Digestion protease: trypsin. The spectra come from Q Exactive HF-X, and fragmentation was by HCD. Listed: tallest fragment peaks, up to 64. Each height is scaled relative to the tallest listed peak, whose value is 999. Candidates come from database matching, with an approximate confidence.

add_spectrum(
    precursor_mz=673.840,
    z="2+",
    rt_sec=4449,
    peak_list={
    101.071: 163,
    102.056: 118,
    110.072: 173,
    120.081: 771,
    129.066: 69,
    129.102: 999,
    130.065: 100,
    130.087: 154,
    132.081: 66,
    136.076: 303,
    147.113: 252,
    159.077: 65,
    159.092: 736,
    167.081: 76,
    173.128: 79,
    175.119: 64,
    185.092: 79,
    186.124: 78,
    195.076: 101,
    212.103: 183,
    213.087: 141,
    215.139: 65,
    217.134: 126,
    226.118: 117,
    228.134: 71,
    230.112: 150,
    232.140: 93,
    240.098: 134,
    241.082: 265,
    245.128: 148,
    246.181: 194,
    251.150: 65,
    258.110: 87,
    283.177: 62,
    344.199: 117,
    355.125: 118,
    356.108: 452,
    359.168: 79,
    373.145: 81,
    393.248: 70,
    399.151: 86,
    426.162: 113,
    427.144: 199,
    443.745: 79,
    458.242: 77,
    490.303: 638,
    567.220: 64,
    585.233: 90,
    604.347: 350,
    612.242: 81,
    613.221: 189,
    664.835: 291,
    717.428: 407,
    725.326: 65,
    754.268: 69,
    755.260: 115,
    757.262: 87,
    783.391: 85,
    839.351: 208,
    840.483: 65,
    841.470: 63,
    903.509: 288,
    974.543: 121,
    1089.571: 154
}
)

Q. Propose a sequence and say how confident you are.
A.
1) QEDAWINPFVK | 99%

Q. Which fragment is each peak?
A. 147.113 is y1, 246.181 is y2, 393.248 is y3, 490.303 is y4, 604.347 is y5, 717.428 is y6, 903.509 is y7, 974.543 is y8, 1089.571 is y9, 258.110 is b2, 129.102 is y1-18, 130.087 is y1-17, 443.745 is y7-17^2+, 240.098 is b2-18, 241.082 is b2-17, 355.125 is b3-18, 356.108 is b3-17, 426.162 is b4-18, 427.144 is b4-17, 612.242 is b5-18, 613.221 is b5-17, 725.326 is b6-18, 101.071 is a1, 230.112 is a2, 664.835 is prec-18^2+, 212.103 is int(NP), 217.134 is int(PF-28), 228.134 is int(IN), 245.128 is int(PF), 344.199 is int(PFV), 359.168 is int(NPF), 458.242 is int(NPFV), 102.056 is imm E, 120.081 is imm F, 159.092 is imm W